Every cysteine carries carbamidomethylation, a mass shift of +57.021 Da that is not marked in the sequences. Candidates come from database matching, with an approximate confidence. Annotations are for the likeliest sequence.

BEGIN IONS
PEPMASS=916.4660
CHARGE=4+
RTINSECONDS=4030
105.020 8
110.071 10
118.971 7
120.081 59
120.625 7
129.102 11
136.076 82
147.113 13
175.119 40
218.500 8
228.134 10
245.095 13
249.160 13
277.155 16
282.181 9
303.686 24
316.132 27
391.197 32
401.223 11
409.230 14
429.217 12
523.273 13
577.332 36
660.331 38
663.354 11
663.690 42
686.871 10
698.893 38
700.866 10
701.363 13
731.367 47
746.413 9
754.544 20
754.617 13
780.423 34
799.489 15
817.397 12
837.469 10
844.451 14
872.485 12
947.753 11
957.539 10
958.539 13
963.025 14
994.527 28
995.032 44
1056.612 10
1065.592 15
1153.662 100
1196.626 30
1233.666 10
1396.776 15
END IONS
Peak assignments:
y1 +R 175.119
y3 +PH 409.230
y4 +N 523.273
y5 +H 660.331
y6 +A 731.367
y7 +L 844.451
y8 +L 957.539
y9 +V 1056.612
y10 +P 1153.662
y10²⁺ 577.332
y13 +GSV 1396.776
y13²⁺ 698.893
y14²⁺ +Y 780.423
y16²⁺ +AL 872.485
y18²⁺ +PM(ox) 994.527
y18³⁺ 663.354
y19³⁺ +N 701.363
b2 +LY 277.155
b3 +N 391.197
a2 249.160
internal-NL 228.134
internal-PM(ox) 245.095
internal-PM(ox)A 316.132
internal-PM(ox)AL 429.217
imm(H) 110.071
imm(F) 120.081
imm(Y) 136.076
y8 iso1 958.539
y18²⁺ iso1 995.032
Sequences that fit: {"LYNLDVFQYELYNPM(ox)ALYGSVPVLLAHNPHR": 0.99}
Chemical formula: C171H252N42O46S
Calculated monoisotopic mass: 3661.8392 Da
Precursor error: -1.2 ppm
Backbone bonds with an ion: 16 of 30
From protein: Neutral alpha-glucosidase AB (GANAB, Q14697)
Protein positions: 279-309

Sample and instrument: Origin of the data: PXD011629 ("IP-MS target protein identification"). Experimental condition: material: SDS-PAGE gel band of immunoprecipitate; treatment: immunoprecipitation with monoclonal antibody; extract: antibody pull-down, in-gel digest. Protease used: trypsin. Fragmentation technique: HCD.